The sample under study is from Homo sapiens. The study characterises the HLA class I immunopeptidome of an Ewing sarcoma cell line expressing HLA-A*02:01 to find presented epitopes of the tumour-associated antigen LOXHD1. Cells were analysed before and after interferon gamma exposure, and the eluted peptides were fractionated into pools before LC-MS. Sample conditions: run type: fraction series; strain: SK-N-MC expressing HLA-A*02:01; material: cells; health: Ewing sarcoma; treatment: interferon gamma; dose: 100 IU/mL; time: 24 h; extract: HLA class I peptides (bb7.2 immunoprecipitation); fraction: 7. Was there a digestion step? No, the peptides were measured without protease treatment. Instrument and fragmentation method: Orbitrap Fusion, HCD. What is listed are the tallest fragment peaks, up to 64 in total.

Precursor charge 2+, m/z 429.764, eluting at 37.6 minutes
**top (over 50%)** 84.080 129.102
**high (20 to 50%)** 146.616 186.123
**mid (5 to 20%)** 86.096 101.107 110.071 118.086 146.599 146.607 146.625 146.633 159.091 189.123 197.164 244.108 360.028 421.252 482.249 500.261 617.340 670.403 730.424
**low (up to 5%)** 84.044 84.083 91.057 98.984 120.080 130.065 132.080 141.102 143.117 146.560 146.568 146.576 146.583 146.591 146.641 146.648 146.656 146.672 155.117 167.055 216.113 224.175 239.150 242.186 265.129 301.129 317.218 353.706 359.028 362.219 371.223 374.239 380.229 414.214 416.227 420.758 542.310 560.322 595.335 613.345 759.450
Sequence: KLGWGKAV
P(correct): 99%
Matched intensity: 41% | Bonds covered: 7 of 7 | Protein: U2 snRNP-associated SURP motif-containing protein (U2SURP, O15042) | Taxon: Homo sapiens | Precursor neutral mass: 857.513 Da | Order taken from the database: none
Marked peaks:
84.08: immonium K-NH3
86.10: immonium L/I
101.11: a1
118.09: y1
159.09: immonium W
189.12: y2
224.18: b2-H2O
242.19: b2
301.13: internal-GWG
317.22: y3
362.22: b7-H2O^2+
371.22: b7^2+
374.24: y4
414.21: internal-LGWG
420.76: p-H2O^2+
421.25: p-NH3^2+
542.31: b5
560.32: y5
617.34: y6
670.40: b6
730.42: y7